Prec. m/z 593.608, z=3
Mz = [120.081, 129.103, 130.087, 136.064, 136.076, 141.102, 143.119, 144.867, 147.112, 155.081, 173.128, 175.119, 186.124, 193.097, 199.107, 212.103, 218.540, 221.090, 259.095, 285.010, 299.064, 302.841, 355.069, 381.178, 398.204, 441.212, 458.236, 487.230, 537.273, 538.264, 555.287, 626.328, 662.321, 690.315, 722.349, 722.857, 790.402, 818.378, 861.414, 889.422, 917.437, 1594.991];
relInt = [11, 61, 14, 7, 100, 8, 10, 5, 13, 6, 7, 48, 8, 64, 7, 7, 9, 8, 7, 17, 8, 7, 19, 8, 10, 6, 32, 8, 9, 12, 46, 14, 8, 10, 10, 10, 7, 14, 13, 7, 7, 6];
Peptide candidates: {"GYDPGRDTYQAPPADR": "confident"}
Modifications: none | Molecular formula: C76H111N23O27 | Monoisotopic mass: 1777.8020 Da | Explained intensity: 59% | Order not fixed by the main ion series: P4-T8, Y9-Q10, P13-D15
Fragment matches: 136.076: immonium Y | 155.081: internal-PG | 175.119: y1 | 193.097: a2 | 221.090: b2 | 381.178: internal-PPAD | 441.212: y4-NH3 | 458.236: y4 | 537.273: y5-H2O | 538.264: y5-NH3 | 555.287: y5 | 626.328: y6 | 690.315: internal-PGRDTY | 722.349: y13++ | 722.857: y13++ isotope | 861.414: y15++ | 917.437: y8

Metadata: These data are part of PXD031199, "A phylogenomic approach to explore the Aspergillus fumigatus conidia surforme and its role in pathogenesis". Sample conditions: material: conidial surface peptides (trypsin shaving); medium: potato dextrose agar. Proteolytic enzyme: trypsin. The measurements were made on Q Exactive HF.